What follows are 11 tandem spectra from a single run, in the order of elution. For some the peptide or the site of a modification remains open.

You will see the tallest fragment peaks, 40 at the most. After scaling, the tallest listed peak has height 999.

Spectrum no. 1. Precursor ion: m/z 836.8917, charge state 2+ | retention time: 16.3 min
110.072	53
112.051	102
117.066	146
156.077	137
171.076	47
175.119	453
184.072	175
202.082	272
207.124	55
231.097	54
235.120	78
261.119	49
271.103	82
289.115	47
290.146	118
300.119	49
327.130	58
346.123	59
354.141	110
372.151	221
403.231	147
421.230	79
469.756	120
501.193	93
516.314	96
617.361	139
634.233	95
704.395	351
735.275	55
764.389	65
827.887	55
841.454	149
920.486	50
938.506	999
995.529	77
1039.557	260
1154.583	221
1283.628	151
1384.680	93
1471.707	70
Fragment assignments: 175.119 y1 | 290.146 y2 | 403.231 y3 | 516.314 y4 | 617.361 y5 | 704.395 y6 | 841.454 y7 | 421.230 y7^2+ | 938.506 y8 | 469.756 y8^2+ | 1039.557 y9 | 1154.583 y10 | 1283.628 y11 | 1384.680 y12 | 1471.707 y13 | 202.082 b2 | 289.115 b3 | 634.233 b6 | 735.275 b7 | 184.072 b2-18 | 271.103 b3-18 | 372.151 b4-18 | 501.193 b5-18 | 117.066 a1 | 261.119 a3 | 827.887 precursor-18^2+ | 207.124 internal PH-28 | 231.097 internal TE | 235.120 internal PH | 346.123 internal TED | 110.072 immonium H
Interpretation: (+57.02)-SGSTEDTPHSTIIDR (0.75)

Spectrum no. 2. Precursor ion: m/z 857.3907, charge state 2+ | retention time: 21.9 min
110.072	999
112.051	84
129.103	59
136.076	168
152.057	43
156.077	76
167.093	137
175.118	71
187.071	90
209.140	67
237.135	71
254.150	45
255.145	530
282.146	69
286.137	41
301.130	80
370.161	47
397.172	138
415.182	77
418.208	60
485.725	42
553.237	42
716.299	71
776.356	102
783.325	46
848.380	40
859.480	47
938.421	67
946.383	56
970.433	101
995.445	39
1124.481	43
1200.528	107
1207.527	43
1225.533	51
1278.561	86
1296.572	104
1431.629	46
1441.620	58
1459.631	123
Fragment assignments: 255.145 y2 | 418.208 y3 | 776.356 y7 | 970.433 y8 | 485.725 y8^2+ | 1200.528 y10 | 187.071 b2 | 415.182 b4 | 938.421 b8 | 995.445 b9 | 1124.481 b10 | 1225.533 b11 | 1296.572 b12 | 1459.631 b13 | 237.135 y2-18 | 282.146 b3-18 | 397.172 b4-18 | 1207.527 b11-18 | 1278.561 b12-18 | 1441.620 b13-18 | 1431.629 a13 | 848.380 precursor-18^2+ | 286.137 internal GLD | 301.130 internal YH | 110.072 immonium H | 136.076 immonium Y
Interpretation: EGLDVTEH(+57.02)GETAYHV (0.75)

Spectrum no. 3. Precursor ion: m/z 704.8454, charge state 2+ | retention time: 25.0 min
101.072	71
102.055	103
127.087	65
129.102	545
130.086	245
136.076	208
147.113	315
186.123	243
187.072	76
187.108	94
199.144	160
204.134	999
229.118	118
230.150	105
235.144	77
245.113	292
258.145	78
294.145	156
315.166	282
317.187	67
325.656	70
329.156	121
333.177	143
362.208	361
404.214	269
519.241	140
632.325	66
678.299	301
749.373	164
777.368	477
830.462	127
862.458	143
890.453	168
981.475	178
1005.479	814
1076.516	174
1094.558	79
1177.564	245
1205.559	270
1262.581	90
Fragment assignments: 147.113 y1 | 204.134 y2 | 333.177 y3 | 404.214 y4 | 519.241 y5 | 632.325 y6 | 329.156 b2 | 678.299 b4 | 777.368 b5 | 890.453 b6 | 1005.479 b7 | 1076.516 b8 | 1205.559 b9 | 1262.581 b10 | 129.102 y1-18 | 130.086 y1-17 | 186.123 y2-18 | 187.108 y2-17 | 315.166 y3-18 | 749.373 a5 | 862.458 a6 | 1177.564 a9 | 187.072 internal DA | 229.118 internal ID | 102.055 immonium E | 136.076 immonium Y
Interpretation: (+57.02)-RDWYVIDAEGK (0.65) or RD(+57.02)WYVIDAEGK (0.05)
Too few site-determining ions to place the modification firmly.

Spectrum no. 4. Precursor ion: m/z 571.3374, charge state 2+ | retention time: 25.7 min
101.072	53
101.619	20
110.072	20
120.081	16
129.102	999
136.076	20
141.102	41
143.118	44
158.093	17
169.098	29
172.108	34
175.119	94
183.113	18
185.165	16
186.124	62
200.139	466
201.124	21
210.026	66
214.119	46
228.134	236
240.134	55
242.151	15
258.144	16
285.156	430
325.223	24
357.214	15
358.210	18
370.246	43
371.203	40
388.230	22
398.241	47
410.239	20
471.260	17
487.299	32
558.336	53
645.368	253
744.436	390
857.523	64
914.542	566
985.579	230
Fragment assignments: 175.119 y1 | 388.230 y3 | 487.299 y4 | 558.336 y5 | 645.368 y6 | 744.436 y7 | 857.523 y8 | 914.542 y9 | 985.579 y10 | 228.134 b2 | 285.156 b3 | 398.241 b4 | 158.093 y1-17 | 371.203 y3-17 | 129.102 a1 | 200.139 a2 | 370.246 a4 | 186.124 internal VN-28 | 214.119 internal VN | 240.134 internal VSA-18 | 242.151 internal AGI | 258.144 internal VSA | 357.214 internal GIVS
Interpretation: (+57.02)-VAGIVSAVNVR (0.85)
Stretches of unproven order: N9-V10

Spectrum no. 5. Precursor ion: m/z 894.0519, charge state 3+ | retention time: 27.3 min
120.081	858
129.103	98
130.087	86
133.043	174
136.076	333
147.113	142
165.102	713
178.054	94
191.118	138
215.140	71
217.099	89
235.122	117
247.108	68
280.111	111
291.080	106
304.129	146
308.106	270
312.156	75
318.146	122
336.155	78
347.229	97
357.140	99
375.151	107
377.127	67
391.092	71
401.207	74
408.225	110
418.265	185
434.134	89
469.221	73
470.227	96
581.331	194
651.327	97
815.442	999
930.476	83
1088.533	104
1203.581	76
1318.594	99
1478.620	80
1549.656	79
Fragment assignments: 147.113 y1 | 347.229 y3 | 418.265 y4 | 581.331 y5 | 815.442 y7 | 408.225 y7^2+ | 930.476 y8 | 1088.533 y10 | 1203.581 y11 | 1318.594 y12 | 1478.620 y13 | 1549.656 y14 | 308.106 b2 | 129.103 y1-18 | 130.087 y1-17 | 377.127 b3-18 | 280.111 a2 | 215.140 internal TI | 318.146 internal AYT-18 | 336.155 internal AYT | 375.151 internal SADT | 391.092 internal C(+57.02)DD | 434.134 internal C(+57.02)SAD | 469.221 internal PHYA | 120.081 immonium F | 133.043 immonium C(cam) | 136.076 immonium Y
Interpretation: FC(+57.02)SADTIAYTAC(+57.02)DDSADPHYASLK as its M+1 isotope (0.99)
Stretches of unproven order: F1-C2, S3-T10, S15-A16, P18-H19, S22-L23

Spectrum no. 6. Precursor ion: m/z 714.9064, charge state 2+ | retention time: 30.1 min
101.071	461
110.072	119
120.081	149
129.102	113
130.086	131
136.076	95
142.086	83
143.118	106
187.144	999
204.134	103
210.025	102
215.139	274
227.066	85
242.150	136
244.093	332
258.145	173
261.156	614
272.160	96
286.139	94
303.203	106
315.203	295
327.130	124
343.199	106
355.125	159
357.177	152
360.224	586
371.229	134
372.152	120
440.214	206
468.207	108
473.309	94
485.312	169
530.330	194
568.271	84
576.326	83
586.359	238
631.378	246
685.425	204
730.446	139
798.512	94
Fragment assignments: 261.156 y2 | 360.224 y3 | 473.309 y4 | 530.330 y5 | 631.378 y6 | 730.446 y7 | 215.139 b2 | 343.199 b3 | 440.214 b4-18 | 568.271 b6-18 | 187.144 a2 | 315.203 a3 | 242.150 internal LQ | 244.093 internal QD | 258.145 internal VTG | 272.160 internal TGI | 357.177 internal LQD | 371.229 internal IVTG | 372.152 internal QDGA | 101.071 immonium Q
Interpretation: TLQDGAIVTGIVKN (0.99)
Stretches of unproven order: T1-L2, D4-I7, K13-N14

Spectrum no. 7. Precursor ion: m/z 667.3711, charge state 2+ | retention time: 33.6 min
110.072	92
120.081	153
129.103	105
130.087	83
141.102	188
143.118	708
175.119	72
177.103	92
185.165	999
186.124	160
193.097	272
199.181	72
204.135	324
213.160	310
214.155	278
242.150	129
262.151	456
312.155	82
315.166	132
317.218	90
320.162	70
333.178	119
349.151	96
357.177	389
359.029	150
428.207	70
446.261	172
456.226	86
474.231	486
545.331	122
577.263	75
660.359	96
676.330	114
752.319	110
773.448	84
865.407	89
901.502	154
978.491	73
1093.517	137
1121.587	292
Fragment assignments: no ion series assigned
Interpretation: no peptide assigned

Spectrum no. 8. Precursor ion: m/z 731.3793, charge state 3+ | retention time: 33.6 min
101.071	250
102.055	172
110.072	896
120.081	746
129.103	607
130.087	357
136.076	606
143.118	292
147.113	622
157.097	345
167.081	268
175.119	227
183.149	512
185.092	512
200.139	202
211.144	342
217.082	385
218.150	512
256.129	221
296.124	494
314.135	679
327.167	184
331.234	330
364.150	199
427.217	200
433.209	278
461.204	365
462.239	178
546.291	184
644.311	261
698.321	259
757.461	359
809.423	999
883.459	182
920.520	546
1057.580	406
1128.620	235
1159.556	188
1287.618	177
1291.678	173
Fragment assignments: 147.113 y1 | 218.150 y2 | 331.234 y3 | 757.461 y7 | 920.520 y8 | 1057.580 y9 | 1128.620 y10 | 1291.678 y11 | 809.423 y15^2+ | 211.144 b2 | 427.217 b4 | 129.103 y1-18 | 130.087 y1-17 | 200.139 y2-18 | 183.149 a2 | 157.097 internal PS-28 | 167.081 internal PS-18 | 185.092 internal PS | 217.082 internal SE | 256.129 internal PGT | 296.124 internal PSE-18 | 314.135 internal PSE | 327.167 internal PGTA | 364.150 internal SEF | 461.204 internal PSEF | 101.071 immonium Q | 102.055 immonium E | 110.072 immonium H | 120.081 immonium F | 136.076 immonium Y
Interpretation: LPSEFPGTAYAHYANLQLAK as its M+1 isotope (0.99)
Stretches of unproven order: L1-P2, S3-E4, P6-A9, A14-Q17

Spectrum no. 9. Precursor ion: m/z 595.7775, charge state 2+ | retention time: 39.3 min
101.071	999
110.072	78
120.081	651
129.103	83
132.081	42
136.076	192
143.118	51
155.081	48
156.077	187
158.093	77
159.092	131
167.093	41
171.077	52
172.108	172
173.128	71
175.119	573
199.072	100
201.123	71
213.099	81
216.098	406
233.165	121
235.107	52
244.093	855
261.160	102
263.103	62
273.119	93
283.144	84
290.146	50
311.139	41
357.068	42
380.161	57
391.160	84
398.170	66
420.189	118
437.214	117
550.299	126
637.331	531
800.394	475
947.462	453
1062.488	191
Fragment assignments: 175.119 y1 | 290.146 y2 | 437.214 y3 | 550.299 y4 | 637.331 y5 | 800.394 y6 | 947.462 y7 | 1062.488 y8 | 244.093 b2 | 391.160 b3 | 158.093 y1-17 | 273.119 y2-17 | 420.189 y3-17 | 101.071 a1 | 216.098 a2 | 173.128 internal SL-28 | 201.123 internal SL | 233.165 internal LF-28 | 235.107 internal DF-28 | 261.160 internal LF | 263.103 internal DF | 283.144 internal FY-28 | 311.139 internal FY | 380.161 internal FYS-18 | 398.170 internal FYS | 120.081 immonium F | 136.076 immonium Y
Interpretation: (+57.02)-ADFYSLFDR (0.85)
Protein match: CRISPR-associated protein Csy3 (A1507_15425, A0A177N915) | Stretches of unproven order: none

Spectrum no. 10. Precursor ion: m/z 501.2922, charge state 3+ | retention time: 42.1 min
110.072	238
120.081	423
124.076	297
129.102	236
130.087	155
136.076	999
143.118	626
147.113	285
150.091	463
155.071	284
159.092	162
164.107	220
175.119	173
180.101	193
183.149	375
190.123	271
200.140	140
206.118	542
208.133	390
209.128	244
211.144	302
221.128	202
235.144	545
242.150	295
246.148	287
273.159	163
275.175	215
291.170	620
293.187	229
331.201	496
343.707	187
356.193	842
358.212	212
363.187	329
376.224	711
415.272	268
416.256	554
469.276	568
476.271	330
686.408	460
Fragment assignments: 147.113 y1 | 363.187 y3 | 476.271 y4 | 686.408 y6 | 343.707 y6^2+ | 242.150 b2 | 356.193 b3 | 469.276 b4 | 129.102 y1-18 | 130.087 y1-17 | 143.118 a1 | 136.076 immonium Y
Interpretation: (+57.02)-LANILYAPIISEK (0.70)

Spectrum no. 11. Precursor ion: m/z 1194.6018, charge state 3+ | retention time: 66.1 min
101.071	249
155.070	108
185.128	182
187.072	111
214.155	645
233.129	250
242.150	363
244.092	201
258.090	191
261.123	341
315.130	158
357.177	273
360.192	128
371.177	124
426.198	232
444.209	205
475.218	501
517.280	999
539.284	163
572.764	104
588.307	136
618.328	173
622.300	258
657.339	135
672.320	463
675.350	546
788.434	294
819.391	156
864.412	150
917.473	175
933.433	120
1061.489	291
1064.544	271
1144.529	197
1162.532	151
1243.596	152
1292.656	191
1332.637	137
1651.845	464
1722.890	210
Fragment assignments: 517.280 y4 | 618.328 y5 | 675.350 y6 | 788.434 y7 | 917.473 y8 | 1064.544 y9 | 1292.656 y11 | 1651.845 y14 | 1722.890 y15 | 185.128 b2 | 657.339 y6-18 | 360.192 internal PYV | 371.177 internal PC(+57.02)I | 475.218 internal PYVD | 588.307 internal PYVDI | 101.071 immonium Q
Interpretation: ALDSLDFNQTVELADKVAPYVDIFEIGTPC(+57.02)IK (0.90)
Protein match: 3-hexulose-6-phosphate synthase (A1353_18835, A0A177M5T5) | Stretches of unproven order: A1-L2, D3-V17, P19-V21, D22-I23, P29-K32

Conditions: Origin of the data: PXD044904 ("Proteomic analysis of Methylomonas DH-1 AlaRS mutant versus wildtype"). The sample under study is from Methylomonas sp. The study asks why a single-point mutation (L219M) in alanyl-tRNA synthetase raises lactate tolerance in the methanotroph Methylomonas sp. DH-1. Whole-cell proteomes of strains carrying wild-type AlaRS or AlaRS L219M were compared under normal growth and lactate stress. Sample conditions: strain: DH-1; material: cells; medium: nitrate mineral salts medium with 20% methane. Proteins were cut into peptides with trypsin. Recorded with HCD fragmentation (instrument: Q Exactive Plus).